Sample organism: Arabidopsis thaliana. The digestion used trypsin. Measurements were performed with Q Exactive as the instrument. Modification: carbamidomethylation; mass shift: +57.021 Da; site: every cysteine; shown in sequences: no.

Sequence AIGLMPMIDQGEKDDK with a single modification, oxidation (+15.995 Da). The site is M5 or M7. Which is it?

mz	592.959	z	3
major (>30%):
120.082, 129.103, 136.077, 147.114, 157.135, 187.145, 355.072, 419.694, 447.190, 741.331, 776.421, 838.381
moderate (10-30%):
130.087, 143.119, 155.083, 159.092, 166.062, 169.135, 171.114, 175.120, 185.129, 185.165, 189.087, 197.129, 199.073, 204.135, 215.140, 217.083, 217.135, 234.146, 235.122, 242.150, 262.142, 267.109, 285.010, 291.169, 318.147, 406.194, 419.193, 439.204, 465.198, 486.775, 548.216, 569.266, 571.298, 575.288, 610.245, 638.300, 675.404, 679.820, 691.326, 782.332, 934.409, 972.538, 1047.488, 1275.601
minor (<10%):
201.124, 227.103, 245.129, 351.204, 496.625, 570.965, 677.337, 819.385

The assignment to M5 agrees with y11^2 at 638.300 and y11 at 1275.601, while the assignment to M7 does not. M5 bears the modification, and the peptide is AIGLM(+15.99)PMIDQGEKDDK.

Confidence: very strong
Explained peaks:
147.114 → y1
262.142 → y2
189.087 → y3^2
691.326 → y6
819.385 → y7
934.409 → y8
1047.488 → y9
1275.601 → y11
638.300 → y11^2
185.129 → b2
242.150 → b3
129.103 → y1-H2O
130.087 → y1-NH3
157.135 → a2